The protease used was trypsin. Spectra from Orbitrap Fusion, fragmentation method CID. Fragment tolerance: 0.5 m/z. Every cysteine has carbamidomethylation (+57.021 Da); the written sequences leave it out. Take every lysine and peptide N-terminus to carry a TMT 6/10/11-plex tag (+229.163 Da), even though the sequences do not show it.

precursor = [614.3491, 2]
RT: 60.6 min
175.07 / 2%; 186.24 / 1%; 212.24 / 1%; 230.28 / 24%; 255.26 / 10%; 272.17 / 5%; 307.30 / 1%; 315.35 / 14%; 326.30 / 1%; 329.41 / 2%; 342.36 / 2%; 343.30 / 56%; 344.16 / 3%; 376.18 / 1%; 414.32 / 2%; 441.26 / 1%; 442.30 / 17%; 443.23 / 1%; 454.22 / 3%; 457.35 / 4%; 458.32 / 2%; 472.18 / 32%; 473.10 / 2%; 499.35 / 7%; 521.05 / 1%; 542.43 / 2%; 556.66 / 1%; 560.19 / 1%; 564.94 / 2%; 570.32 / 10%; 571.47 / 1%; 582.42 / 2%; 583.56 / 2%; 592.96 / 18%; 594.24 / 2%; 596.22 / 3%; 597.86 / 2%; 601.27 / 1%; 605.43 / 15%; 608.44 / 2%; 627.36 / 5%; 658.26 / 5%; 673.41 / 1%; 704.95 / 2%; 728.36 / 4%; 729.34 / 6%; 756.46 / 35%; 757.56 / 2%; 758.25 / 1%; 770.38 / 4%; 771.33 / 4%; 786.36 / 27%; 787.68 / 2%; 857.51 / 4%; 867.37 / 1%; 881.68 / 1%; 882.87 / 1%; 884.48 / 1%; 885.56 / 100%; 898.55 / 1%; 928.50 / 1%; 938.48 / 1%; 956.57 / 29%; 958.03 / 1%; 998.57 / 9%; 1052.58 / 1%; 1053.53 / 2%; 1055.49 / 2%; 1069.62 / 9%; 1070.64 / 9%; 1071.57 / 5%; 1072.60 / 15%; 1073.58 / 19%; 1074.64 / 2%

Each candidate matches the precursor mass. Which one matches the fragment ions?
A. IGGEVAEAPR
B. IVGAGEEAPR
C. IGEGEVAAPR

Pick B, IVGAGEEAPR. The b and y ion matches total 12 for A, 17 for B and 8 for C.

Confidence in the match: confident, 99%
Identified fragments: 272.17 y2, 472.18 y4, 658.26 y6, 729.34 y7, 786.36 y8, 442.30 b2, 499.35 b3, 570.32 b4, 627.36 b5, 756.46 b6, 956.57 b8, 1053.53 b9, 454.22 y4-H2O, 315.35 a1, 414.32 a2, 542.43 a4, 728.36 a6, 857.51 a7, 343.30 b1 or y3, 885.56 y9 or b7, 605.43 precursor-H2O²⁺, 443.23 b2 13C, 473.10 y4 13C, 571.47 b4 13C, 757.56 b6 13C